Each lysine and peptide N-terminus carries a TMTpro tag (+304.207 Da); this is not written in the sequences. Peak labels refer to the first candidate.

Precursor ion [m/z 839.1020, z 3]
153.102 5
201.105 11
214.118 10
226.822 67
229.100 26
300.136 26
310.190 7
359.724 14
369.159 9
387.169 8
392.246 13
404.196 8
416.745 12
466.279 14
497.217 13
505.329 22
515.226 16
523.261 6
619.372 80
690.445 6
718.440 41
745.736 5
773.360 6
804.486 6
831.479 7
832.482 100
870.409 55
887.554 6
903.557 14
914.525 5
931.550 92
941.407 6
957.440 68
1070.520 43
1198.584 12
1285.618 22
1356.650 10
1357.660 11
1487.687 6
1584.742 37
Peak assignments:
832.482: b_5
931.550: b_6
619.372: b_3
957.440: y_8
870.409: y_7
1070.520: y_9
718.440: b_4
1584.742: y_14
229.100: int. PM
300.136: int. PMA
1285.618: y_11
505.329: b_2
515.226: int. PMASQ
903.557: a_6
392.246: b_1
1198.584: y_10
201.105: int. PM-28
1357.660: y_12 isotope
1356.650: y_12
214.118: int. NV
387.169: int. PMAS
773.360: y_6
523.261: y_4
690.445: a_4
1487.687: y_13
804.486: a_5
914.525: b_6-17
Peptide call: SINVNVPMASQISPSYFNSR (prob. 99%)
Modifications: only the fixed ones | Theoretical neutral mass: 2514.2861 Da | Error: -0.8 ppm | Share of listed intensity explained: 81% | Bond coverage: 15 of 19 | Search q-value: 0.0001 | Protein match: Phospholipase D family protein (Bd1516, Q6MMV7) | Position in protein: 541-560 | Taxon: Bdellovibrio bacteriovorus | Measured neutral mass: 2514.284 Da

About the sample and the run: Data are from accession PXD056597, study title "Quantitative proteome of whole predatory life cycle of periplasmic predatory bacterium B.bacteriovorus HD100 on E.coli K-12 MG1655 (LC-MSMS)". Derived from Bdellovibrio bacteriovorus HD100. The sample: strain: HD100 and K-12 MG1655; material: cell pellet; genotype: wild type; medium: Ca/HEPES buffer. Digestion: trypsin. Spectrometer: Orbitrap Fusion Lumos.